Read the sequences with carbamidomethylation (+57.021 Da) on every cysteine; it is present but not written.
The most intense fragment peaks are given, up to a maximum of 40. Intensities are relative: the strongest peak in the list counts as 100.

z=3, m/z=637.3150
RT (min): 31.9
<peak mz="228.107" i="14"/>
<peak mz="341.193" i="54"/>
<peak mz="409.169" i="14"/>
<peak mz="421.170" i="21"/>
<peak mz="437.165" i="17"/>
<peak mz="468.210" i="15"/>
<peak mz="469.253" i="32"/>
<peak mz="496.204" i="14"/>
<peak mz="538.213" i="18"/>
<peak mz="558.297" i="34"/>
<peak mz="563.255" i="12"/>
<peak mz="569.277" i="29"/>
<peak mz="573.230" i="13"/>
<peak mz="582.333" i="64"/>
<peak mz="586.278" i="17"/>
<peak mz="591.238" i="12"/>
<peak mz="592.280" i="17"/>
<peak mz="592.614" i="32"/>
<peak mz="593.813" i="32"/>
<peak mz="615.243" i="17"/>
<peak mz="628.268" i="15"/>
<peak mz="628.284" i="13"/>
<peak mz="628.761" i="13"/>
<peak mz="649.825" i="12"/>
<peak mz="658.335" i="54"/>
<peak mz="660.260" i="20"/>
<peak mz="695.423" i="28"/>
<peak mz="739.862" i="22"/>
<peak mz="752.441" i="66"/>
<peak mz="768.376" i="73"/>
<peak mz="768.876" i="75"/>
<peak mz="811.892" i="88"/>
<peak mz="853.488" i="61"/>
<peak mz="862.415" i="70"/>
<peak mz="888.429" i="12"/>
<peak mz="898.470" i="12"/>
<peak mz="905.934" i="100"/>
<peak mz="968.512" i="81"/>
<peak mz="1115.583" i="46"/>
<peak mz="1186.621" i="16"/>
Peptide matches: {"VSTSGYEAFDTGLLQHGK": "99%"}
Modifications: none; Formula: C84H128N22O29; Monoisotopic mass: 1908.9218 Da; Precursor mass error: +0.7 ppm; Observed mass: 1908.923 Da; Order not shown by the fragments: H16-K18
Peak assignments: 341.193 [y3], 409.169 [internal TSGY], 421.170 [internal GYEA], 437.165 [internal SGYE], 469.253 [y4], 558.297 [y10++], 582.333 [y5], 593.813 [y11++], 649.825 [y12-NH3++], 658.335 [y12++], 695.423 [y6], 739.862 [y13++], 752.441 [y7], 768.376 [y14++], 768.876 [y14++ isotope], 811.892 [y15++], 853.488 [y8], 862.415 [y16++], 905.934 [y17++], 968.512 [y9], 1115.583 [y10], 1186.621 [y11]

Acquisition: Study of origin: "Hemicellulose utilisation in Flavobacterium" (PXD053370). Sampled organism(s): Flavobacterium sp. F52. Cultures harvested at mid-late growth, lysed by boiling in LDS buffer, single SDS-PAGE gel band excised, reduced/alkylated, trypsin digested; nanoLC-ESI-MS/MS on Orbitrap Fusion, 60 min gradient, 25 cm column; MaxQuant LFQ. Sample conditions: strain: DSM2064 (UW101); material: whole cells; medium: minimal A medium with xyloglucan. Proteins were digested with trypsin. Instrument of acquisition: Orbitrap Fusion.